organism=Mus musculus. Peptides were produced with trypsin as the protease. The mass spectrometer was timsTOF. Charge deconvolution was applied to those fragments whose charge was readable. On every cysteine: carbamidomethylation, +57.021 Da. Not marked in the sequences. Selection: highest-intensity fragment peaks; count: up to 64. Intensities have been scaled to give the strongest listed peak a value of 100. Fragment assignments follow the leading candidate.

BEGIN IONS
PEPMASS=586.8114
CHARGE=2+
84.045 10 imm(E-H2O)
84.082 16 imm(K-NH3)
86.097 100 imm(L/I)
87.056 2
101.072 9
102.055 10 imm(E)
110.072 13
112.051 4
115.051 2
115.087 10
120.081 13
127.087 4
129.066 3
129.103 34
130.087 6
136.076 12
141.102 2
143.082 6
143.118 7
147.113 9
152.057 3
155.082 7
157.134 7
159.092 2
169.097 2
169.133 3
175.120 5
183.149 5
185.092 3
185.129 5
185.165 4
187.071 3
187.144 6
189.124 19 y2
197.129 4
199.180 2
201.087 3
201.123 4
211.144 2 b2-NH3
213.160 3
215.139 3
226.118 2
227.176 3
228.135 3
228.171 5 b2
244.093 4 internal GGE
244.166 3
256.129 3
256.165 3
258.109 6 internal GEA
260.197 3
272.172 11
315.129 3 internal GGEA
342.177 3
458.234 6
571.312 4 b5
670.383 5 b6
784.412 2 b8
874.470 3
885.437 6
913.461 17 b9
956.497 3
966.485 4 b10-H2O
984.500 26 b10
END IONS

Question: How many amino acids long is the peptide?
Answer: 12 residues in total.

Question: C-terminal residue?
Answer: G = glycine.

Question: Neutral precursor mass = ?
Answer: Applying (m/z − 1.00728) × 2 yields 1171.608 Da.

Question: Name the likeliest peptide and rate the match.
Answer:
1. VKVDEVGGEALG, probability 99%

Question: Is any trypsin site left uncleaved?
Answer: The missed-cleavage count is 1, with no cut after K2.

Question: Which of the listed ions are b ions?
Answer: b2, b5, b6, b8, b9 and b10.

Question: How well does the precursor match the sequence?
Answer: Using the theoretical m/z of 586.8115, one obtains an error of -0.2 ppm.

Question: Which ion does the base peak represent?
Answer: The ion imm(L/I) accounts for m/z 86.097: the immonium ion of leucine or isoleucine.